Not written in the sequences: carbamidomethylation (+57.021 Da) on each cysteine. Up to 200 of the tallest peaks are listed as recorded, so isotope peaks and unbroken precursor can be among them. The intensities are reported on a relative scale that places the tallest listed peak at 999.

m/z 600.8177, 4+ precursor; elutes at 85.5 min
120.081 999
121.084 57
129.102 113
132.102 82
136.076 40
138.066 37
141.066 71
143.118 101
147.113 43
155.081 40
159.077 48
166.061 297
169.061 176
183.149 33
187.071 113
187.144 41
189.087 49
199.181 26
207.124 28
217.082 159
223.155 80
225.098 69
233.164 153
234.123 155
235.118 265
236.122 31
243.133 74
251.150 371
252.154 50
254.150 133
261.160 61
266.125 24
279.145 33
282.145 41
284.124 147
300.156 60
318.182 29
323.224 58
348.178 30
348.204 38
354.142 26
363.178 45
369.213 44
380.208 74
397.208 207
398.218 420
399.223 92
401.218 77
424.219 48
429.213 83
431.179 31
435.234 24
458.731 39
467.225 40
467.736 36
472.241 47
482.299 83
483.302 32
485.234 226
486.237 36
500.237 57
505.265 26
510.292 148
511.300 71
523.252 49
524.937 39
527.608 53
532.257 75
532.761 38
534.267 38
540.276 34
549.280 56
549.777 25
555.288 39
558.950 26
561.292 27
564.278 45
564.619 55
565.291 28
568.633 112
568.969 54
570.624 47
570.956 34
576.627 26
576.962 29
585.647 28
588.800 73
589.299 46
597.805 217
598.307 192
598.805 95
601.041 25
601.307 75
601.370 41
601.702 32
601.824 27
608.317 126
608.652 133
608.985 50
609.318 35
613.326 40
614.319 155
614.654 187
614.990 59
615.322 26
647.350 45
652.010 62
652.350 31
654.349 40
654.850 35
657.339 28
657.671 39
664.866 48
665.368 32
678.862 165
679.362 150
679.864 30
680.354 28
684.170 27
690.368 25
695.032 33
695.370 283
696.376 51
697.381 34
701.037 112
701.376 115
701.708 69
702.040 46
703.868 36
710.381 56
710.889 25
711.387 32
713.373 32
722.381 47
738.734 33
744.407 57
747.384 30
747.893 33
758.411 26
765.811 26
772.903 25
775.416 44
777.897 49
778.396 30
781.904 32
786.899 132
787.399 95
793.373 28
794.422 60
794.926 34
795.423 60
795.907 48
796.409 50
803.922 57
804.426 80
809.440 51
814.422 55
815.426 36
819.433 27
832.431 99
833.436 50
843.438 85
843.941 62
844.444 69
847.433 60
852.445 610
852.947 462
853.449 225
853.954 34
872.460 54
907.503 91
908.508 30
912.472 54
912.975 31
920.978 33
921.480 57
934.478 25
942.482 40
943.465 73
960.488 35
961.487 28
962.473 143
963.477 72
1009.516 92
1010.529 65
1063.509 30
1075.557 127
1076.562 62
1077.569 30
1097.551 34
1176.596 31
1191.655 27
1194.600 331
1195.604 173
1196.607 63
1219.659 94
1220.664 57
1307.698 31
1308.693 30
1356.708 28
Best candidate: EGLFIHPGELLPHQHPIHSEL (0.99)
Modifications: none; Theoretical neutral mass: 2399.2386 Da; Share of listed intensity explained: 67%; Backbone bonds with an ion: 16 of 20; Organism: Trichoplusia ni; Neutral mass: 2399.242 Da; Residues the ladder does not order: E1-G2, E9-L10, P16-I17, S19-E20
Fragment assignments: 132.102 = y1, 348.178 = y3, 485.234 = y4, 695.370 = y6, 832.431 = y7, 960.488 = y8, 1097.551 = y9, 549.280 = y9(2+), 1194.600 = y10, 597.805 = y10(2+), 1307.698 = y11, 654.349 = y11(2+), 775.416 = y13(2+), 803.922 = y14(2+), 852.445 = y15(2+), 568.633 = y15(3+), 920.978 = y16(2+), 614.319 = y16(3+), 652.010 = y17(3+), 701.037 = y18(3+), 738.734 = y19(3+), 187.071 = b2, 300.156 = b3, 794.422 = b7, 243.133 = y2-H2O, 467.225 = y4-H2O, 814.422 = y7-H2O, 942.482 = y8-H2O, 943.465 = y8-NH3, 540.276 = y9-H2O(2+), 1176.596 = y10-H2O, 588.800 = y10-H2O(2+), 843.438 = y15-H2O(2+), 912.472 = y16-NH3(2+), 169.061 = b2-H2O, 282.145 = b3-H2O, 429.213 = b4-H2O, 962.473 = b9-H2O, 1075.557 = b10-H2O, 159.077 = a2, 155.081 = int. PG, 189.087 = int. SE-CO, 207.124 = int. HP-CO, 217.082 = int. SE, 223.155 = int. IH-CO, 225.098 = int. HS, 233.164 = int. LF-CO, 235.118 = int. HP, 251.150 = int. IH, 261.160 = int. LF, 266.125 = int. HQ, 284.124 = int. PGE, 318.182 = int. GLF, 348.204 = int. IHP, 354.142 = int. HSE, 363.178 = int. PHQ, 397.208 = int. PGEL, 398.218 = int. FIH, 435.234 = int. PIHS, 500.237 = int. PHQH, 510.292 = int. PGELL, 511.300 = int. LFIH, 564.278 = int. PIHSE, 120.081 = imm F, 121.084 = imm F M+1, 236.122 = int. HP M+1, 252.154 = int. IH M+1, 399.223 = int. FIH M+1, 486.237 = y4 M+1, 549.777 = y9(2+) M+1, 568.969 = y15(3+) M+1, 589.299 = y10-H2O(2+) M+1, 598.307 = y10(2+) M+1, 598.805 = y10(2+) M+2, 614.654 = y16(3+) M+1, 614.990 = y16(3+) M+2, 615.322 = y16(3+) M+3, 652.350 = y17(3+) M+1, 654.850 = y11(2+) M+1, 696.376 = y6 M+1, 697.381 = y6 M+2, 701.376 = y18(3+) M+1, 701.708 = y18(3+) M+2, 702.040 = y18(3+) M+3, 795.423 = b7 M+1, 804.426 = y14(2+) M+1, 815.426 = y7-H2O M+1, 833.436 = y7 M+1, 843.941 = y15-H2O(2+) M+1, 844.444 = y15-H2O(2+) M+2, 852.947 = y15(2+) M+1, 853.449 = y15(2+) M+2, 853.954 = y15(2+) M+3, 912.975 = y16-NH3(2+) M+1, 921.480 = y16(2+) M+1, 961.487 = y8 M+1, 963.477 = b9-H2O M+1, 1076.562 = b10-H2O M+1, 1077.569 = b10-H2O M+2, 1195.604 = y10 M+1, 1196.607 = y10 M+2, 1308.693 = y11 M+1

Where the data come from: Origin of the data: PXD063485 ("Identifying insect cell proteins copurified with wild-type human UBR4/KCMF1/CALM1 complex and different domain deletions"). The sample was obtained from Trichoplusia ni. Sample details: strain: High Five cells; material: purified recombinant human UBR4/KCMF1/CALM1 complex with copurified insect proteins; extract: HisTrap affinity and size-exclusion purification. enzyme=trypsin. Mass spectrometer Orbitrap Exploris 480, fragmentation HCD.